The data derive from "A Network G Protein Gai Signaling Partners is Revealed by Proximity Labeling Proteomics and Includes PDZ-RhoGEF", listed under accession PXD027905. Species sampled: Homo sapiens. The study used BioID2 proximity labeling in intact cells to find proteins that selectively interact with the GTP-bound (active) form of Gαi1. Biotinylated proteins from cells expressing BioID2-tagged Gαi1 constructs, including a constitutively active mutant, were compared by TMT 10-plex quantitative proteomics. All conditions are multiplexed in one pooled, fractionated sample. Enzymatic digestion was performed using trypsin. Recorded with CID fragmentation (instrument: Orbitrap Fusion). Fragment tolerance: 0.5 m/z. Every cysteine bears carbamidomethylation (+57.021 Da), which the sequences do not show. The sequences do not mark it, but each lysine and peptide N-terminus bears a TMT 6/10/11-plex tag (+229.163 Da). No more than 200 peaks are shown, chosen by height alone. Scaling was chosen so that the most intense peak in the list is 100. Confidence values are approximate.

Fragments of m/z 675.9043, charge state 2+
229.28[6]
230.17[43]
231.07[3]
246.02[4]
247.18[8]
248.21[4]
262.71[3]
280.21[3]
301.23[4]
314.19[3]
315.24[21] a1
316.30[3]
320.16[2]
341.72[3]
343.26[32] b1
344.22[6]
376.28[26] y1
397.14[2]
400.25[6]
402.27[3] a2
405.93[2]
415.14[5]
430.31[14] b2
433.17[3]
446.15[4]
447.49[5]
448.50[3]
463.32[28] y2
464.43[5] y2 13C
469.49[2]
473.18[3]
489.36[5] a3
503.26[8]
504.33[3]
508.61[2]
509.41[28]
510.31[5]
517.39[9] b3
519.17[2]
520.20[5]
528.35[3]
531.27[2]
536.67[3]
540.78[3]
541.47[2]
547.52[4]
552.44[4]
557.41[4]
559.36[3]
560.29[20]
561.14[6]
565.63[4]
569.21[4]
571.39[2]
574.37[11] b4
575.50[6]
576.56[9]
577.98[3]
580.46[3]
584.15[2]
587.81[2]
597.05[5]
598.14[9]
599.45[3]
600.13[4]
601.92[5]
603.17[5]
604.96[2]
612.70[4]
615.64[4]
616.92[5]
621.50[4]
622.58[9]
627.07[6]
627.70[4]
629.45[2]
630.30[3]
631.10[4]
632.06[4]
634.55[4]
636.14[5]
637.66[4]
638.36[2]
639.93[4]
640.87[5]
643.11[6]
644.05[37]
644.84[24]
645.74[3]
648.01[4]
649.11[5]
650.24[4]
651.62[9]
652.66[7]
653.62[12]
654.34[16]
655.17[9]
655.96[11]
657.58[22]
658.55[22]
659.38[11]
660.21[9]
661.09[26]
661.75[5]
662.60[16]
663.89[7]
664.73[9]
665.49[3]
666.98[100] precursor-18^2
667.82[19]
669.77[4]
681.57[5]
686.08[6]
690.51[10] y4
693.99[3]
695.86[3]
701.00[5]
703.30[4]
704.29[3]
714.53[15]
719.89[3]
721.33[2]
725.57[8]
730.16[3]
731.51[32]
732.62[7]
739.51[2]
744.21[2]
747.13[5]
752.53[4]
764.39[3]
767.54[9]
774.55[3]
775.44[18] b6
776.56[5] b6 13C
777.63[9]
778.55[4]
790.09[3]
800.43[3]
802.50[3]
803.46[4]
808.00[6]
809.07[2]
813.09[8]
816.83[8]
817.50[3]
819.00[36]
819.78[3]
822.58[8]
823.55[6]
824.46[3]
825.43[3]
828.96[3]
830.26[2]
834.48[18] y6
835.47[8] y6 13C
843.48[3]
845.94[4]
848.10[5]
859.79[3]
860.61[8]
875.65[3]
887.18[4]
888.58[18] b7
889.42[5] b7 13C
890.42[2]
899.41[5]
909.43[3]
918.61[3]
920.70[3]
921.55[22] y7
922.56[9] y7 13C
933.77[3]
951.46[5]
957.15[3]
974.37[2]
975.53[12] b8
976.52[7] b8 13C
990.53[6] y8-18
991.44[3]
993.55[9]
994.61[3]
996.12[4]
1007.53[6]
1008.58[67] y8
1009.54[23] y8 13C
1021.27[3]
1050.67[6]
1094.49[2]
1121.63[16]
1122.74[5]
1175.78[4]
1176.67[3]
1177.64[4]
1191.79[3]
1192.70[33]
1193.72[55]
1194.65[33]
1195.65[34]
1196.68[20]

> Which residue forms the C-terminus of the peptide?
Lysine (K).

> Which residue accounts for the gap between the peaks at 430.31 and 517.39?
Taking the difference yields 87.08, in agreement with serine (S), residue mass 87.03.

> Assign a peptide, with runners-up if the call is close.
ISSGSNISK
Estimated probability: 0.99

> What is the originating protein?
Bifunctional 3'-5' exonuclease/ATP-dependent helicase WRN (WRN, Q14191), residues 1118 to 1126.

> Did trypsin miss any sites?
No missed cleavages.

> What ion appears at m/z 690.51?
The ion at m/z 690.51 is y4, corresponding to the last 4 residues (NISK), charge 1+.

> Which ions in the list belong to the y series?
y1, y2, y4, y6, y7 and y8.